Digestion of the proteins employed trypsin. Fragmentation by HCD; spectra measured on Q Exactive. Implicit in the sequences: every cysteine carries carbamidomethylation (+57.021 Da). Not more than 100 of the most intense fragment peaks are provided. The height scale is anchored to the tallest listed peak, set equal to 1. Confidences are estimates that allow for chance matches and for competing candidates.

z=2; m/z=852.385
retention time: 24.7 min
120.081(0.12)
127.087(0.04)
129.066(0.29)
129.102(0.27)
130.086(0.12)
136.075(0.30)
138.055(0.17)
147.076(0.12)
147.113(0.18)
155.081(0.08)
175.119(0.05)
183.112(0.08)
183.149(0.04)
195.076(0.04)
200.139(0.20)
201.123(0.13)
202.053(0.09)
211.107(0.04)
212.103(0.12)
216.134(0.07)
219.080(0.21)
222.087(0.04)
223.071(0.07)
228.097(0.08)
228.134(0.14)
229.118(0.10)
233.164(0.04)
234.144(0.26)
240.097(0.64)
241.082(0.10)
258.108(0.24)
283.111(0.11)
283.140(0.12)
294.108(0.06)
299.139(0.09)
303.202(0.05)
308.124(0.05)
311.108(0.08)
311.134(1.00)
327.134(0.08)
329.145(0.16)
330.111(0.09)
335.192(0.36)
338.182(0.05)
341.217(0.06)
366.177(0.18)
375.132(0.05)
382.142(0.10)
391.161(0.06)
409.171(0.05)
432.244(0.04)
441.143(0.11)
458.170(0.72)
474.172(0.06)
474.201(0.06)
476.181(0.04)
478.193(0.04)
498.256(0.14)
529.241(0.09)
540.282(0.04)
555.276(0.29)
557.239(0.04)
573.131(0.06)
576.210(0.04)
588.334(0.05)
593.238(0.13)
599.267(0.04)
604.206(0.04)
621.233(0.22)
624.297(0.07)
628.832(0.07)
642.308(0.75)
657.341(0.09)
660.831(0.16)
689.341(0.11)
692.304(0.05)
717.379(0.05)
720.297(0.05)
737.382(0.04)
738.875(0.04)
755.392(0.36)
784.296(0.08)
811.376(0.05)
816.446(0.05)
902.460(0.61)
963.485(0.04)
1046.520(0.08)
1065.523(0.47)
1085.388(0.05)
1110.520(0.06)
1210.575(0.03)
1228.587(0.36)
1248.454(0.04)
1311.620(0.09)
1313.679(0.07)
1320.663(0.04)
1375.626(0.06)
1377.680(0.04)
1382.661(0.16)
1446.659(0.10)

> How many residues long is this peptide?
Residues: 14.

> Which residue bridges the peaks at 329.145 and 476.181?
Taking the difference yields 147.036, in agreement with methionine (M) with oxidation, residue mass 147.035.

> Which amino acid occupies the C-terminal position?
K, lysine.

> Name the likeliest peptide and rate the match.
1) EQAM[+15.9949]YYFISGYTSK: 99%

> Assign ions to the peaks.
120.08,Imm-F
129.10,y1-18
130.09,y1-17
136.08,Imm-Y
147.11,y1
183.11,internal IS-18
201.12,internal IS
216.13,y2-18
219.08,internal AM[+15.9949]
234.14,y2
240.10,b2-18
241.08,b2-17
258.11,b2
283.11,internal M[+15.9949]Y-28
299.14,internal YY-28
308.12,internal SGY
311.11,internal M[+15.9949]Y
311.13,b3-18
327.13,internal YY
329.15,b3
335.19,y3
382.14,internal AM[+15.9949]Y
409.17,internal SGYT
458.17,b4-18
474.17,internal M[+15.9949]YY
474.20,internal YYF
476.18,b4
498.26,y4
555.28,y5
621.23,b5-18
624.30,y6-18
642.31,y6
737.38,y7-18
755.39,y7
784.30,b6-18
902.46,y8
1065.52,y9
1210.58,y10-18
1228.59,y10
1311.62,y11-64
1375.63,y11
1382.66,y12-64
1446.66,y12

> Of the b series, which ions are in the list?
b2, b3 and b4.